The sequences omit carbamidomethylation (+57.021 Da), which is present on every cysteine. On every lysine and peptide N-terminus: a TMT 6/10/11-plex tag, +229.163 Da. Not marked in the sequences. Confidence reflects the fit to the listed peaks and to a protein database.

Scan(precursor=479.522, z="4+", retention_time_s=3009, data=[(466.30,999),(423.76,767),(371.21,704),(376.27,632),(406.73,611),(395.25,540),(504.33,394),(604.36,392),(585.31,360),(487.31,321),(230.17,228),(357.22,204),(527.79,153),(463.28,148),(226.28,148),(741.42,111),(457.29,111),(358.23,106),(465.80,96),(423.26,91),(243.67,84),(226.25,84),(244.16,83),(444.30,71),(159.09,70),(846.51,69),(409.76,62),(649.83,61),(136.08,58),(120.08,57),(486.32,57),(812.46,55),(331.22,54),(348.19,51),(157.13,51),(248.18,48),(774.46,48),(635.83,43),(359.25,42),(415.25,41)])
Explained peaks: 376.27 is y1 +K, 504.33 is y2 +Q, 358.23 is b1 +Q, 457.29 is b2 +V, 604.36 is b3 +F, 741.42 is b4 +H, 371.21 is b4^2, 812.46 is b5 +A, 406.73 is b5^2, 463.28 is b6^2 +L, 527.79 is b7^2 +E, 585.31 is b8^2 +D, 649.83 is b9^2 +E, 487.31 is y2-NH3, 244.16 is y2-NH3^2, 120.08 is F immonium, 230.17 is intact tag
Peptide call: QVFHALEDELQK (99%)
Formula: C81[13C]8H141N19[15N]2O25; Monoisotopic mass: 1914.0617 Da; Explained intensity: 55%; Cleavages seen: 11 of 11; Protein: Dystonin (DST, Q03001); Position in protein: 1227-1238; Organism: Homo sapiens; Neutral mass: 1914.059 Da; Order taken from the database: none

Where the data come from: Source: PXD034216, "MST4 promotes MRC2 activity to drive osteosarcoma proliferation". The sample was prepared from Homo sapiens. Conditions of this sample: strain: SaOS-2; material: osteosarcoma cells; tmt mix: MST4 overexpression and empty vector control, three replicates each. Enzyme used for proteolysis: trypsin. Setup: Orbitrap Fusion, HCD.